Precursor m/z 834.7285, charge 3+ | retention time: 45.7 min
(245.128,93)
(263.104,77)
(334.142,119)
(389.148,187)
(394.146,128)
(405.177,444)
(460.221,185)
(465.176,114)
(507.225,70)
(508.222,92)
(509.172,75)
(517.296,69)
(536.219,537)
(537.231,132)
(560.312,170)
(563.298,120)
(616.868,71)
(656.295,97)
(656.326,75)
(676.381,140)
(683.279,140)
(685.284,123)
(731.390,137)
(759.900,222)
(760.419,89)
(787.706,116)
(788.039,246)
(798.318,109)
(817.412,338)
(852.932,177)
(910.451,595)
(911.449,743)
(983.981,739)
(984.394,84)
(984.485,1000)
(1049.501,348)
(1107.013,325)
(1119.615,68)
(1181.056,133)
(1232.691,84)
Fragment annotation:
563.298 → y5
676.381 → y6 +L
1119.615 → y10
560.312 → y10^2+
1232.691 → y11 +I
731.390 → y14^2+ +GGD
759.900 → y15^2+ +G
817.412 → y16^2+ +D
852.932 → y17^2+ +A
910.451 → y18^2+ +D
983.981 → y19^2+ +F
1049.501 → y20^2+ +M
1107.013 → y21^2+ +D
405.177 → b4
536.219 → b5 +M
683.279 → b6 +F
798.318 → b7 +D
245.128 → y4-17^2+
508.222 → a5
263.104 → int FD
334.142 → int AFD
394.146 → int FDM
509.172 → int DMFD
984.485 → y19^2+ M+1
Matches:
  AAFDMFDADGGGDISVKELGTVMR (confidence 0.99)
Calculated mass: 2501.1567 Da; Precursor mass error: +2.8 ppm; Explained intensity: 71%; Bonds covered: 12 of 23; Order not fixed by the main ion series: A1-F3, G11-D13, S15-E18, G20-R24

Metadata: The sample analysed here came from Ovis aries. Digested with trypsin. The spectra were recorded on timsTOF Pro.